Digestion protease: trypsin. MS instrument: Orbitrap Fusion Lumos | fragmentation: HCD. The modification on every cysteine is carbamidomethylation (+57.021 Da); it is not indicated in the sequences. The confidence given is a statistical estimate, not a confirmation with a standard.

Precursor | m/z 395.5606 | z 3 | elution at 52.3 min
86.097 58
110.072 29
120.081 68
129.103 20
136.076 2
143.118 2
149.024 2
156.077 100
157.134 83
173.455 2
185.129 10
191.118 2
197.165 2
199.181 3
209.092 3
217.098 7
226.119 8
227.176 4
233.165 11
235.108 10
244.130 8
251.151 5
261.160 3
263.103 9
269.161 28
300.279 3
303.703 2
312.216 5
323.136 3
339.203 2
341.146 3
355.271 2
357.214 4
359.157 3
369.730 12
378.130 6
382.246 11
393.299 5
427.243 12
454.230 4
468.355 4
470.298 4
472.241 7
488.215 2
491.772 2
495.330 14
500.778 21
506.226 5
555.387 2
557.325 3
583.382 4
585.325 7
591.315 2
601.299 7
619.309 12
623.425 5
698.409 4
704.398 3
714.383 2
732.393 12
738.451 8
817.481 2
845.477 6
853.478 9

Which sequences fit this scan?
ALFDDKLILH
Match probability: 0.99
Other contenders: n/a

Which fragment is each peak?
| m/z | ion |
|---|---|
| 86.097 | imm(L/I) |
| 110.072 | imm(H) |
| 120.081 | imm(F) |
| 156.077 | y1 |
| 157.134 | a2 |
| 185.129 | b2 |
| 199.181 | internal-LI-CO |
| 227.176 | internal-LI |
| 233.165 | internal-LF-CO |
| 235.108 | internal-FD-CO |
| 244.130 | internal-DK |
| 251.151 | y2-H2O |
| 261.160 | internal-LF |
| 263.103 | internal-FD |
| 269.161 | y2 |
| 303.703 | y5-NH3^2 |
| 312.216 | y5^2 |
| 355.271 | internal-KLI |
| 357.214 | internal-DKL |
| 359.157 | internal-DDK |
| 369.730 | y6^2 |
| 378.130 | internal-FDD |
| 382.246 | y3 |
| 427.243 | y7^2 |
| 468.355 | internal-KLIL |
| 470.298 | internal-DKLI |
| 472.241 | internal-DDKL |
| 491.772 | y8-H2O^2 |
| 495.330 | y4 |
| 500.778 | y8^2 |
| 506.226 | internal-FDDK |
| 557.325 | y9^2 |
| 623.425 | y5 |
| 738.451 | y6 |
| 853.478 | y7 |